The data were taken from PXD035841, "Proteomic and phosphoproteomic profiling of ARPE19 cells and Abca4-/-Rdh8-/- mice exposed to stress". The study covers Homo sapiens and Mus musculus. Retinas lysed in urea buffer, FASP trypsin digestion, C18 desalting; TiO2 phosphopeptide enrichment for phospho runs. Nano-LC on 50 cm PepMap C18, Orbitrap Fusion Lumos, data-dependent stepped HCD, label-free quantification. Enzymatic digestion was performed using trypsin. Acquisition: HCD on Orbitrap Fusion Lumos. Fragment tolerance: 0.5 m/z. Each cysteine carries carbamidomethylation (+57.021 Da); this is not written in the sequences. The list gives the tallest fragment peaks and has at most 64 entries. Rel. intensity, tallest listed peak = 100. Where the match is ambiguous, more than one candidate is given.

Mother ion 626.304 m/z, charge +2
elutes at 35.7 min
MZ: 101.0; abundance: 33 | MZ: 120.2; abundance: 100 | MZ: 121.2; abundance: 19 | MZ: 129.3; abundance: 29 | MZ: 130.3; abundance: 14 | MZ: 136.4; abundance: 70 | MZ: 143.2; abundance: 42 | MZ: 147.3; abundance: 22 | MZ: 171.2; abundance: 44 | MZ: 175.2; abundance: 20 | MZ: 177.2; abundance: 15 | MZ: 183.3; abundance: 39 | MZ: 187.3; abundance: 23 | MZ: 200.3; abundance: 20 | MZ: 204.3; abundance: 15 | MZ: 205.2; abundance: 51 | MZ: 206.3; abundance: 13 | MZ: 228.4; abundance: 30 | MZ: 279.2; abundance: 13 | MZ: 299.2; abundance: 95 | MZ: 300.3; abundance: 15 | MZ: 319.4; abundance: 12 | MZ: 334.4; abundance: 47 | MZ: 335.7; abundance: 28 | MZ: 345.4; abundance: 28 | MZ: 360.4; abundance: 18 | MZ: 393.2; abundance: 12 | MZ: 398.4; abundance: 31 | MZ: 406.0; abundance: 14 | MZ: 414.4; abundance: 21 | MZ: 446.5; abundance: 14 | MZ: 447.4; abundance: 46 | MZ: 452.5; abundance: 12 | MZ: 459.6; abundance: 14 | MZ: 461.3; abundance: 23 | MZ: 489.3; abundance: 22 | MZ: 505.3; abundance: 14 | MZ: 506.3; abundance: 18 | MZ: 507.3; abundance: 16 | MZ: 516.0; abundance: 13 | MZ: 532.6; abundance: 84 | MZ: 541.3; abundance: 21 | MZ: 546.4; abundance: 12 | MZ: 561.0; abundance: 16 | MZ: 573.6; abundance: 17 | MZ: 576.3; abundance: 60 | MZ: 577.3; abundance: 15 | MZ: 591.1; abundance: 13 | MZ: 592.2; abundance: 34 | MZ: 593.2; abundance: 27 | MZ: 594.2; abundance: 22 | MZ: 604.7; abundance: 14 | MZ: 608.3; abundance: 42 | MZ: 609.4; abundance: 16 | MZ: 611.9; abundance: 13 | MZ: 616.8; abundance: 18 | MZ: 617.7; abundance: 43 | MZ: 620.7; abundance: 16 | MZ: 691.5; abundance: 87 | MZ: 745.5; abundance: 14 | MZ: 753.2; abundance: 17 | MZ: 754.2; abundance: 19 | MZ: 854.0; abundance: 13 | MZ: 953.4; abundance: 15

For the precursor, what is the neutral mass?
1250.593 Da, from (m/z − 1.00728) × 2.

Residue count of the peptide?
It contains 11 residues.

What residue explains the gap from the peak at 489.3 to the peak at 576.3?
Taking the difference yields 87.0, in agreement with serine (S), residue mass 87.0.

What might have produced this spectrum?
AVQVYDSEANR (near certain, 99%)

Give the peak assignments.
b_3 = 299.2 | y_6 = 691.5 | immonium Y = 136.4 | y_5 = 576.3 | b_2 = 171.2 | prec-18^2 = 617.7 | a_2 = 143.2 | b_4 = 398.4 | y_4 = 489.3 | y_9^2 = 541.3 | y_1 = 175.2 | y_3 = 360.4 | y_8 = 953.4 | y_5 M+1 = 577.3 | b_7-18 = 745.5

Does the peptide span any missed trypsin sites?
Zero missed sites.

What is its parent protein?
Kelch-like protein 36 (Klhl36, Q8R124, Mus musculus), residues 562 to 572.

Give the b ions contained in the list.
b2, b3 and b4.

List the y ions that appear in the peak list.
y1, y3, y4, y5, y6, y8 and y9.